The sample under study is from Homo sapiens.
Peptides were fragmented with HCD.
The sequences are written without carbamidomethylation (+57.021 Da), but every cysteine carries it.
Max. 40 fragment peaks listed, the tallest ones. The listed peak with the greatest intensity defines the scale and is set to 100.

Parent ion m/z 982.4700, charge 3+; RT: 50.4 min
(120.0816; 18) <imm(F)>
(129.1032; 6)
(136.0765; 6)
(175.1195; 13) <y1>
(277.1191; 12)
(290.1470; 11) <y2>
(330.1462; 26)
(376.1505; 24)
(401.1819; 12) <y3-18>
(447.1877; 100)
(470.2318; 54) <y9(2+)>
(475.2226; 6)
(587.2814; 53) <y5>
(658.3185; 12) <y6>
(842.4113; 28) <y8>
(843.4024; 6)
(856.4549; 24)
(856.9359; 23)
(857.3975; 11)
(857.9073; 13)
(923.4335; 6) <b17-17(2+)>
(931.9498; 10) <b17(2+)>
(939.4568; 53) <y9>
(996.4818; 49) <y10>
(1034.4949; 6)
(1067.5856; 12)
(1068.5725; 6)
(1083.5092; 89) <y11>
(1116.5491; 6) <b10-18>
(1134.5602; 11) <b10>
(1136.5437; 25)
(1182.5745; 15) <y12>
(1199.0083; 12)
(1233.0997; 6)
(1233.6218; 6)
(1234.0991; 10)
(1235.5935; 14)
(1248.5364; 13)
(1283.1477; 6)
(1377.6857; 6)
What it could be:
* EINKNVMSAFGLTDDQVSGPPSAPAEDR (0.90)
Mods: none | Chemical formula: C124H197N35O46S | Precursor error: +0.3 ppm | Matched intensity: 54% | Protein: Protein TFG (TFG, Q92734) | Species: Homo sapiens | Observed mass: 2944.388 Da | Order not shown by the fragments: E1-F10, G11-Q16, P21-S22, P24-E26